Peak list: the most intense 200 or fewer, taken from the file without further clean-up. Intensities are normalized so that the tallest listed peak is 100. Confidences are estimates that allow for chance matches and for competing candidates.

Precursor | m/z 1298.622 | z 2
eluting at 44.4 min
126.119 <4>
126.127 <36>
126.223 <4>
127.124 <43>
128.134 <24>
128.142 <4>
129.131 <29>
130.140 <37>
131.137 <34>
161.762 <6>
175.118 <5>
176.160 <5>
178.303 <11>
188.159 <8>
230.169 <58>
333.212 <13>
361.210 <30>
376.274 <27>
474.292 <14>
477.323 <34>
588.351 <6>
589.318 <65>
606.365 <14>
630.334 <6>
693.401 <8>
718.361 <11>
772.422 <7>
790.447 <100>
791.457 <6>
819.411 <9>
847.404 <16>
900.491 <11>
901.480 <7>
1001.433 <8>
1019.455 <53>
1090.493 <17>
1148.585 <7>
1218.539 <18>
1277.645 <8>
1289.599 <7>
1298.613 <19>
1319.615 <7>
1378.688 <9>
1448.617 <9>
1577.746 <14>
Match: [+229.1629]-MLDEEGDAQTEETQPSETK[+229.1629]
Certainty: very high
Share of listed intensity explained: 93%
Bond coverage: 15 of 18
Protein: Eukaryotic translation initiation factor 2 subunit 2 (Eif2s2, Q99L45)
Location: 24-42
Specificity: one end was not made by the enzyme
Stretches of unproven order: G6-D7, E12-Q14
Labelled peaks: 790.447 is y5; 589.318 is b3; 230.169 is intact tag; 1019.455 is b7; 127.124 is tag reporter; 130.140 is tag reporter; 126.127 is tag reporter; 131.137 is tag reporter; 477.323 is y2; 361.210 is b1; 129.131 is tag reporter; 376.274 is y1; 128.134 is tag reporter; 1298.613 is precursor 2+; 1218.539 is b9; 1090.493 is b8; 847.404 is b5; 606.365 is y3; 474.292 is b2; 333.212 is a1; 900.491 is y6-H2O; 718.361 is b4; 819.411 is a5; 1378.688 is y10; 1448.617 is b11; 1277.645 is y9; 1001.433 is b7-H2O; 693.401 is y4; 1319.615 is b10; 1289.599 is precursor-H2O 2+; 1148.585 is y8; 901.480 is y6-NH3; 588.351 is y3-H2O; 791.457 is y5 13C; 128.142 is tag reporter; 126.119 is tag reporter

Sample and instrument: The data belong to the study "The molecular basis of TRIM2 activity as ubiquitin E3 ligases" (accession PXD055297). Organisms in this study: Homo sapiens and Mus musculus. Digestion protease: trypsin. Fragmentation was done with HCD.